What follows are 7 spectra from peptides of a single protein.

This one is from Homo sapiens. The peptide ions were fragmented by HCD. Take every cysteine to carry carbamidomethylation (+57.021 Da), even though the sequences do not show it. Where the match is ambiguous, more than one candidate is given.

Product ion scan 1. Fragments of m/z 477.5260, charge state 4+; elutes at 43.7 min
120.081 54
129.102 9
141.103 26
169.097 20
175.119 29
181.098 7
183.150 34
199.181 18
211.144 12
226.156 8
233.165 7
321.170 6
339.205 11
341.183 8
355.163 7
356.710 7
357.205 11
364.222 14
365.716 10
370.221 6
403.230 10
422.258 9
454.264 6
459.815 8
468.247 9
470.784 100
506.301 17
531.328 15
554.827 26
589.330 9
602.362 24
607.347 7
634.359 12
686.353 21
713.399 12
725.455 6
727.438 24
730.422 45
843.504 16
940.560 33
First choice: PKDPTFIPAPIQAKTSPV (strong, 90%)
Explained peaks:
120.081 54 <imm. F>
129.102 9 <?>
141.103 26 <int(PA-CO)>
169.097 20 <int(PA)>
175.119 29 <?>
181.098 7 <?>
183.150 34 <?>
199.181 18 <?>
211.144 12 <?>
226.156 8 <b2>
233.165 7 <?>
321.170 6 <?>
339.205 11 <int(PIQ)>
341.183 8 <b3>
355.163 7 <?>
356.710 7 <y7-H2O++>
357.205 11 <y7-NH3++>
364.222 14 <?>
365.716 10 <y7++>
370.221 6 <?>
403.230 10 <y4>
422.258 9 <y8++>
454.264 6 <?>
459.815 8 <?>
468.247 9 <?>
470.784 100 <y9++>
506.301 17 <y10++>
531.328 15 <y5>
554.827 26 <y11++>
589.330 9 <b11++>
602.362 24 <y6>
607.347 7 <?>
634.359 12 <?>
686.353 21 <b6>
713.399 12 <y7-NH3>
725.455 6 <?>
727.438 24 <?>
730.422 45 <y7>
843.504 16 <y8>
940.560 33 <y9>

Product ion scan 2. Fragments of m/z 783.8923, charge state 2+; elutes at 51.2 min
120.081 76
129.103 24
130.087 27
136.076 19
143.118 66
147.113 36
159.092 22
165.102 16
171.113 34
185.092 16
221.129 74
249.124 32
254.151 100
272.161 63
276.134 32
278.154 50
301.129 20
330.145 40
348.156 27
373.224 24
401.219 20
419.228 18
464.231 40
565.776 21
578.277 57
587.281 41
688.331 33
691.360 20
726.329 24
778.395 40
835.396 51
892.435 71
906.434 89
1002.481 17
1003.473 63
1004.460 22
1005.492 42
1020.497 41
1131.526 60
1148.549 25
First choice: GLTFQQNSLNWMK (very strong, 99%)
Explained peaks:
120.081 76 <imm. F>
129.103 24 <y1-H2O>
130.087 27 <y1-NH3>
136.076 19 <?>
143.118 66 <a2>
147.113 36 <y1>
159.092 22 <imm. W>
165.102 16 <?>
171.113 34 <b2>
185.092 16 <?>
221.129 74 <int(TF-CO)>
249.124 32 <int(TF)>
254.151 100 <b3-H2O>
272.161 63 <b3>
276.134 32 <int(FQ)>
278.154 50 <y2>
301.129 20 <int(NW)>
330.145 40 <?>
348.156 27 <?>
373.224 24 <?>
401.219 20 <b4-H2O>
419.228 18 <b4>
464.231 40 <y3>
565.776 21 <y9-H2O++>
578.277 57 <y4>
587.281 41 <?>
688.331 33 <?>
691.360 20 <y5>
726.329 24 <?>
778.395 40 <y6>
835.396 51 <?>
892.435 71 <y7>
906.434 89 <?>
1002.481 17 <y8-H2O>
1003.473 63 <y8-NH3>
1004.460 22 <?>
1005.492 42 <?>
1020.497 41 <y8>
1131.526 60 <y9-NH3>
1148.549 25 <y9>

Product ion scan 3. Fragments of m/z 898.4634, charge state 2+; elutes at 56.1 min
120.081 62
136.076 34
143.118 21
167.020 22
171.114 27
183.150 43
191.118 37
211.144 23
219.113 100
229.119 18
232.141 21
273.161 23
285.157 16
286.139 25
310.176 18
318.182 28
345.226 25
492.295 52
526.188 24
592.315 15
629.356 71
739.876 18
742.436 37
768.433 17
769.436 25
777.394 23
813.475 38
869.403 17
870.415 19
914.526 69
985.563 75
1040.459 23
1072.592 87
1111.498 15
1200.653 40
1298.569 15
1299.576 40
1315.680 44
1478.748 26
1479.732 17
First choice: FAVYDQSATALHFLGR (very strong, 99%)
Explained peaks:
120.081 62 <imm. F>
136.076 34 <imm. Y>
143.118 21 <int(AV-CO)>
167.020 22 <?>
171.114 27 <int(AV)>
183.150 43 <?>
191.118 37 <a2>
211.144 23 <?>
219.113 100 <b2>
229.119 18 <?>
232.141 21 <y2>
273.161 23 <?>
285.157 16 <?>
286.139 25 <?>
310.176 18 <?>
318.182 28 <b3>
345.226 25 <y3>
492.295 52 <y4>
526.188 24 <?>
592.315 15 <y11-NH3++>
629.356 71 <y5>
739.876 18 <y13++>
742.436 37 <y6>
768.433 17 <?>
769.436 25 <?>
777.394 23 <?>
813.475 38 <y7>
869.403 17 <?>
870.415 19 <?>
914.526 69 <y8>
985.563 75 <y9>
1040.459 23 <?>
1072.592 87 <y10>
1111.498 15 <?>
1200.653 40 <y11>
1298.569 15 <?>
1299.576 40 <?>
1315.680 44 <y12>
1478.748 26 <y13>
1479.732 17 <?>

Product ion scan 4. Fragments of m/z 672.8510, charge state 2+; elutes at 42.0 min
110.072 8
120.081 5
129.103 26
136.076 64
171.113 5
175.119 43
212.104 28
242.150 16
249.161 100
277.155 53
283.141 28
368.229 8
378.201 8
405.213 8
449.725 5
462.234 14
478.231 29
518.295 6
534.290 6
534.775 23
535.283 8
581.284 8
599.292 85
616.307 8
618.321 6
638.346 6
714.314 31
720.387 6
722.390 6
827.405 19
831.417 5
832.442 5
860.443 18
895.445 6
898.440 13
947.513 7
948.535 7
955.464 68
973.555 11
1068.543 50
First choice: LYLGALDHTADR (very strong, 99%)
Explained peaks:
110.072 8 <imm. H>
120.081 5 <?>
129.103 26 <?>
136.076 64 <imm. Y>
171.113 5 <int(LG)>
175.119 43 <y1>
212.104 28 <?>
242.150 16 <int(LGA)>
249.161 100 <a2>
277.155 53 <b2>
283.141 28 <?>
368.229 8 <?>
378.201 8 <?>
405.213 8 <int(YLGA)>
449.725 5 <y8++>
462.234 14 <y4>
478.231 29 <y9++>
518.295 6 <b5>
534.290 6 <?>
534.775 23 <y10++>
535.283 8 <?>
581.284 8 <y5-H2O>
599.292 85 <y5>
616.307 8 <y11++>
618.321 6 <?>
638.346 6 <?>
714.314 31 <y6>
720.387 6 <?>
722.390 6 <?>
827.405 19 <y7>
831.417 5 <?>
832.442 5 <?>
860.443 18 <?>
895.445 6 <?>
898.440 13 <y8>
947.513 7 <?>
948.535 7 <?>
955.464 68 <y9>
973.555 11 <?>
1068.543 50 <y10>

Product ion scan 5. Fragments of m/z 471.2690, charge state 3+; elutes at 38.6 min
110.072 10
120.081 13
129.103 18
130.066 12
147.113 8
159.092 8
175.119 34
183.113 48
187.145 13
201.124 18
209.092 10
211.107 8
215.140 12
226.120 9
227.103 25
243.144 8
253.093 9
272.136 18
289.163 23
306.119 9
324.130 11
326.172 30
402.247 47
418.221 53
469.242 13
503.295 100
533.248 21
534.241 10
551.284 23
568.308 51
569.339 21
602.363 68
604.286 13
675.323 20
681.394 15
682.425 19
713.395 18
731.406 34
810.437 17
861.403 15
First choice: NKPEVLEVTLNR (very strong, 99%)
Explained peaks:
110.072 10 <?>
120.081 13 <?>
129.103 18 <?>
130.066 12 <?>
147.113 8 <?>
159.092 8 <?>
175.119 34 <y1>
183.113 48 <int(VT-H2O)>
187.145 13 <int(TL-CO)>
201.124 18 <int(VT)>
209.092 10 <int(PE-H2O)>
211.107 8 <?>
215.140 12 <int(TL)>
226.120 9 <b2-NH3>
227.103 25 <int(PE)>
243.144 8 <b2>
253.093 9 <?>
272.136 18 <y2-NH3>
289.163 23 <y2>
306.119 9 <?>
324.130 11 <?>
326.172 30 <int(PEV)>
402.247 47 <y3>
418.221 53 <?>
469.242 13 <b4>
503.295 100 <y4>
533.248 21 <?>
534.241 10 <?>
551.284 23 <b5-NH3>
568.308 51 <b5>
569.339 21 <?>
602.363 68 <y5>
604.286 13 <?>
675.323 20 <?>
681.394 15 <b6>
682.425 19 <?>
713.395 18 <y6-H2O>
731.406 34 <y6>
810.437 17 <b7>
861.403 15 <?>

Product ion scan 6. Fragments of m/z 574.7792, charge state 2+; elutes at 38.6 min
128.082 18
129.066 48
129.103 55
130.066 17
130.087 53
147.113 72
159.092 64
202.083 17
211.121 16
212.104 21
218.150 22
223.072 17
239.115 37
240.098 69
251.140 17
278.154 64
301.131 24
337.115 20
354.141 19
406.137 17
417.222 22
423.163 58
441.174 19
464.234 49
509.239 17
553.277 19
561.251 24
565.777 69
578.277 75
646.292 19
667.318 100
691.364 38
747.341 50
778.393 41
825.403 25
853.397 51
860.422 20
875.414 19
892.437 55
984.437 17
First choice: QQNSLNWMK (very strong, 99%)
Explained peaks:
128.082 18 <?>
129.066 48 <?>
129.103 55 <y1-H2O>
130.066 17 <?>
130.087 53 <y1-NH3>
147.113 72 <y1>
159.092 64 <imm. W>
202.083 17 <int(NS)>
211.121 16 <?>
212.104 21 <?>
218.150 22 <?>
223.072 17 <?>
239.115 37 <b2-H2O>
240.098 69 <b2-NH3>
251.140 17 <?>
278.154 64 <y2>
301.131 24 <int(NW)>
337.115 20 <?>
354.141 19 <b3-NH3>
406.137 17 <?>
417.222 22 <?>
423.163 58 <?>
441.174 19 <b4-NH3>
464.234 49 <y3>
509.239 17 <?>
553.277 19 <b5-H2O>
561.251 24 <y4-NH3>
565.777 69 <p-H2O++>
578.277 75 <y4>
646.292 19 <?>
667.318 100 <b6-H2O>
691.364 38 <y5>
747.341 50 <?>
778.393 41 <y6>
825.403 25 <?>
853.397 51 <b7-H2O>
860.422 20 <?>
875.414 19 <y7-NH3>
892.437 55 <y7>
984.437 17 <b8-H2O>

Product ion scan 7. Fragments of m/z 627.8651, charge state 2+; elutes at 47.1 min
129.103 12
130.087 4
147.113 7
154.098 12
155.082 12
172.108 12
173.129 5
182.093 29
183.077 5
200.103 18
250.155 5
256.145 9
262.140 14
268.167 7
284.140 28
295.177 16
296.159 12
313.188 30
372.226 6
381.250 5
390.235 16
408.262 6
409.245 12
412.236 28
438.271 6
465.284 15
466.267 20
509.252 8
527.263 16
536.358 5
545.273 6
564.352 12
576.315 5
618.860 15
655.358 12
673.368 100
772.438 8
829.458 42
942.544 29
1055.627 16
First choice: QAILGVPWKDK (very strong, 99%)
Explained peaks:
129.103 12 <y1-H2O>
130.087 4 <y1-NH3>
147.113 7 <y1>
154.098 12 <?>
155.082 12 <?>
172.108 12 <a2>
173.129 5 <?>
182.093 29 <b2-H2O>
183.077 5 <b2-NH3>
200.103 18 <b2>
250.155 5 <?>
256.145 9 <int(PW-CO)>
262.140 14 <y2>
268.167 7 <?>
284.140 28 <int(PW)>
295.177 16 <b3-H2O>
296.159 12 <b3-NH3>
313.188 30 <b3>
372.226 6 <y3-H2O>
381.250 5 <?>
390.235 16 <y3>
408.262 6 <b4-H2O>
409.245 12 <b4-NH3>
412.236 28 <int(PWK)>
438.271 6 <?>
465.284 15 <b5-H2O>
466.267 20 <b5-NH3>
509.252 8 <?>
527.263 16 <int(PWKD)>
536.358 5 <?>
545.273 6 <?>
564.352 12 <b6-H2O>
576.315 5 <y4>
618.860 15 <p-H2O++>
655.358 12 <y5-H2O>
673.368 100 <y5>
772.438 8 <y6>
829.458 42 <y7>
942.544 29 <y8>
1055.627 16 <y9>

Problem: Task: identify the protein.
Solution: Angiotensinogen (AGT, P01019).

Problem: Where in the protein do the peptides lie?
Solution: PKDPTFIPAPIQAKTSPV (53-70), LYLGALDHTADR (137-148), QAILGVPWKDK (150-160), GLTFQQNSLNWMK (349-361), QQNSLNWMK (353-361), NKPEVLEVTLNR (438-449), FAVYDQSATALHFLGR (453-468).

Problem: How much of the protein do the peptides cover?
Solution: Of 476 residues, they cover 82 (17%).